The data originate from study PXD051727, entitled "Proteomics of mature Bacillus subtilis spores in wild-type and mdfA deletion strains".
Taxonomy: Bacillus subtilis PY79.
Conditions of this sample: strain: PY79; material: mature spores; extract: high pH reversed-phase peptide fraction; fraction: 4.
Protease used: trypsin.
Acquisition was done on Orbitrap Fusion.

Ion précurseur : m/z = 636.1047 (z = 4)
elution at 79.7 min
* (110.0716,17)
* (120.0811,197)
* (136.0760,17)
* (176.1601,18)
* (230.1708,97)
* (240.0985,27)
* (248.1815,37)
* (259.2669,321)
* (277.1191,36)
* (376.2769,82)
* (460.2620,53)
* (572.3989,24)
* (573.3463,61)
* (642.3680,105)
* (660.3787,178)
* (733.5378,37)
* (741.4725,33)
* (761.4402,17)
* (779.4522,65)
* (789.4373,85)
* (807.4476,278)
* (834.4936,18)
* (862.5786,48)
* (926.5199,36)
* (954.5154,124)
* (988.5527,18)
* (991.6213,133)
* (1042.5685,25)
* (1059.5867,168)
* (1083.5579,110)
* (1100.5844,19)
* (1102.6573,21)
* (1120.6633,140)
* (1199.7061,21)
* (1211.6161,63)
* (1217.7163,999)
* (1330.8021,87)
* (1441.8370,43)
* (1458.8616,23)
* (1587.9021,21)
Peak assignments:
y6: 1217.7163
b5: 807.4476
imm. F: 120.0811
b4: 660.3787
y5: 1120.6633
y4: 991.6213
b6: 954.5154
b7: 1083.5579
b4-H2O: 642.3680
cleaved tag: 230.1708
y7: 1330.8021
b5-H2O: 789.4373
y1: 376.2769
a5: 779.4522
b8: 1211.6161
b3: 573.3463
b2: 460.2620
y3: 862.5786
y8-NH3: 1441.8370
y2: 733.5378
internal-FE: 277.1191
a6: 926.5199
y8: 1458.8616
y9: 1587.9021
y6-H2O: 1199.7061
y5-H2O: 1102.6573
Leading candidate: [+229.1629]-TELSFFEQLPEEEK[+229.1629]K[+229.1629] (very high)
PTMs: a TMT 6/10/11-plex tag on the N-terminus, a TMT 6/10/11-plex tag on K14 and a TMT 6/10/11-plex tag on K15; Elemental formula: C108[13C]12H188N21[15N]3O35; Precursor mass error: -3.4 ppm; Intensity explained: 81%; Cleavages seen: 13 of 14; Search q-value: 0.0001; From protein: HPr kinase/phosphorylase (hprK, O34483); Taxon: Bacillus subtilis; Precursor neutral mass: 2540.390 Da